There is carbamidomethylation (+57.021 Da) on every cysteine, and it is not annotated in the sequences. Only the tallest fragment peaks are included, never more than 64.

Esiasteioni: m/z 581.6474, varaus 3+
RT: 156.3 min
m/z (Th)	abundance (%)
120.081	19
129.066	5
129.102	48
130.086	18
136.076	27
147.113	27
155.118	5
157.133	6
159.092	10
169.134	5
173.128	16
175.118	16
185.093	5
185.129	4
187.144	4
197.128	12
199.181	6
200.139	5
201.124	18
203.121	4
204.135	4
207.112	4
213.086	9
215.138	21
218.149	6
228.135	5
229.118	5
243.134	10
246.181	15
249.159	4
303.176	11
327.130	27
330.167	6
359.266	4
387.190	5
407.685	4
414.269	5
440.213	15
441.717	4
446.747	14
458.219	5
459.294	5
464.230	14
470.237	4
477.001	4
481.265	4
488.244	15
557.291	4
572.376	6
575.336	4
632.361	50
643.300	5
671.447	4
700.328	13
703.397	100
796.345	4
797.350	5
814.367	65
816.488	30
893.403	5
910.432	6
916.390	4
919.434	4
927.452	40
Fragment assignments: 703.397 [y7], 814.367 [b8], 632.361 [y6], 129.102 [y1-H2O], 927.452 [b9], 816.488 [y8], 147.113 [y1], 327.130 [internal PDN], 215.138 [internal EL-CO], 130.086 [y1-NH3], 440.213 [internal PDNL], 246.181 [y2], 488.244 [b5], 464.230 [b9(2+)], 700.328 [b7], 243.134 [internal EL], 213.086 [internal PD], 330.167 [internal SEL], 157.133 [internal LA-CO], 910.432 [b9-NH3], 387.190 [internal GSEL], 797.350 [b8-NH3], 129.066 [internal AG], 228.135 [internal NL], 185.093 [internal SP], 200.139 [internal NL-CO], 185.129 [internal LA], 470.237 [b5-H2O], 359.266 [y3], 575.336 [y5], 407.685 [b8(2+)]
Peptide call: KSNASPDNLLAGSELVK, almost certain, 99%
Modified residues: none | Chemical formula: C74H127N21O27 | Error: -0.4 ppm | Explained intensity: 70% | Residues the ladder does not order: K1-S5, P6-D7, S13-E14

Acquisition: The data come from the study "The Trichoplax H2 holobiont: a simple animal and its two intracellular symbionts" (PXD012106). This sample is of Trichoplax sp. H2 origin. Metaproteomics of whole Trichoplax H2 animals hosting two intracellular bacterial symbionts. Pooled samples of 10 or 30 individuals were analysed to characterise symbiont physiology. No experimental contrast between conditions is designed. Conditions of this sample: material: whole animals. The digest was prepared with trypsin. Data were collected with HCD fragmentation on Q Exactive.